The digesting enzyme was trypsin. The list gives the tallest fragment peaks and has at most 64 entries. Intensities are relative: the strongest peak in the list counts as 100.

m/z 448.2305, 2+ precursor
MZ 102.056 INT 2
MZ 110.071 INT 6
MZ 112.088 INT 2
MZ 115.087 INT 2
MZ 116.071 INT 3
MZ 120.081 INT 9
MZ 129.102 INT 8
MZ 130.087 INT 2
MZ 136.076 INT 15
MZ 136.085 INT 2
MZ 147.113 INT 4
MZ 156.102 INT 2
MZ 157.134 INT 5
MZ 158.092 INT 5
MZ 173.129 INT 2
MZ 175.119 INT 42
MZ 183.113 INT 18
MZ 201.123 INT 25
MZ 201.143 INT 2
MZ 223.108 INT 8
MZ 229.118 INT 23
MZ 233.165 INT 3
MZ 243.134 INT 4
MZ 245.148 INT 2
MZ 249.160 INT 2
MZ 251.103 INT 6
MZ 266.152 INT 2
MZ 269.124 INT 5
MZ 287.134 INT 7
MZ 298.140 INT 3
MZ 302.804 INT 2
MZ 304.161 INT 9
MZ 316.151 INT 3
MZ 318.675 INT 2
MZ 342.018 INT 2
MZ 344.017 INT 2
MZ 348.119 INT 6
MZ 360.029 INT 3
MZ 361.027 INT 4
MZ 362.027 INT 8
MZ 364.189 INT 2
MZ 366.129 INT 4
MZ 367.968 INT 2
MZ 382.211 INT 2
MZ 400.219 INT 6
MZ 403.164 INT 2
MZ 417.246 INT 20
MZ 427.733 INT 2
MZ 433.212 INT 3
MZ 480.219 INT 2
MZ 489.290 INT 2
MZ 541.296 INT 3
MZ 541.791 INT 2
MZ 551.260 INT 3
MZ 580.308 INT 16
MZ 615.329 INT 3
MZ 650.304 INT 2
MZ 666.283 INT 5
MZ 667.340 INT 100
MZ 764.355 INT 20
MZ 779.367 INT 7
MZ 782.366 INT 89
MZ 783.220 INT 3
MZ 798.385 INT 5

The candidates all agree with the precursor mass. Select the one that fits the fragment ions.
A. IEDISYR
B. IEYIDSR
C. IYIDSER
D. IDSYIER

The answer is IDSYIER, option D.

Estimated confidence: very strong, 99%
Annotated peaks:
102.056  imm. E
112.088  imm. R-NH3
136.076  imm. Y
158.092  y1-NH3
175.119  y1
201.123  a2
223.108  internal SY-CO
229.118  b2
243.134  internal IE
251.103  internal SY
287.134  y2-NH3
298.140  b3-H2O
304.161  y2
316.151  b3
348.119  internal DSY-H2O
364.189  internal SYI
366.129  internal DSY
400.219  y3-NH3
417.246  y3
580.308  y4
667.340  y5
764.355  y6-H2O
782.366  y6